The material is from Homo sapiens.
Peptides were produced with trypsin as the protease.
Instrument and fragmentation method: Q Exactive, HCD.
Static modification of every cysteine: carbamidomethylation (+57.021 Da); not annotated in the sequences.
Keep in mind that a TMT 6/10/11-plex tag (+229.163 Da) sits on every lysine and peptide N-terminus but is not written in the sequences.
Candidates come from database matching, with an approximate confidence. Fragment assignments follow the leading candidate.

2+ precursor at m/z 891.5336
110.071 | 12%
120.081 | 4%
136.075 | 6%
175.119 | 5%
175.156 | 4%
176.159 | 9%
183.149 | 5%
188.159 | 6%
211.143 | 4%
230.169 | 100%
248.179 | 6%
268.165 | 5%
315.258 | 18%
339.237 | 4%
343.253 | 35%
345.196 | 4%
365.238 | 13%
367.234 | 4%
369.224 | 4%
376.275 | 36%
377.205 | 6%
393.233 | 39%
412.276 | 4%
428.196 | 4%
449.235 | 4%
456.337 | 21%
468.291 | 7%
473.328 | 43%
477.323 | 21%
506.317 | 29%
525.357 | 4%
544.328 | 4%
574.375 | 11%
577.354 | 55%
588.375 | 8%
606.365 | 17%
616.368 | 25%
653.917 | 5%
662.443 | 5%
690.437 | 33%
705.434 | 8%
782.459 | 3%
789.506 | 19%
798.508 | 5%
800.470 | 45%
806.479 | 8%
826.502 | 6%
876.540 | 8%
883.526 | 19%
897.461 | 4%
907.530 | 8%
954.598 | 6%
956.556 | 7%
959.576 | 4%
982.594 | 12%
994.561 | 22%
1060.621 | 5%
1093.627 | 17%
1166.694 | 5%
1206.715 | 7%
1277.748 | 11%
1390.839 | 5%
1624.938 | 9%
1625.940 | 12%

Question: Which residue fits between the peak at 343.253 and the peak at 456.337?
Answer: A residue mass of 113.084, that of leucine or isoleucine (L/I), matches the observed gap of 113.084.

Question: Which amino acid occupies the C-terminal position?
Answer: K (lysine).

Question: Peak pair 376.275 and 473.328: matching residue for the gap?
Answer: The separation is 97.053, consistent with proline (P) at residue mass 97.053.

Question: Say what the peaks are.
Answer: 376.275 y1 +K | 473.328 y2 +P | 574.375 y3 +T | 800.470 y5 +PE | 956.556 y7 +GV | 1166.694 y9 +PI | 343.253 b1 +I | 456.337 b2 +I | 616.368 b3 +C | 826.502 b5 +PI | 883.526 b6 +G | 982.594 b7 +V | 782.459 y5-H2O | 315.258 a1 | 588.375 a3 | 798.508 a5 | 954.598 a7 | 268.165 internal PIG | 367.234 internal PIGV | 428.196 internal CPIG | 230.169 whole tag

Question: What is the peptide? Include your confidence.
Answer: IICPIGVPETPK
How sure: secure, 99%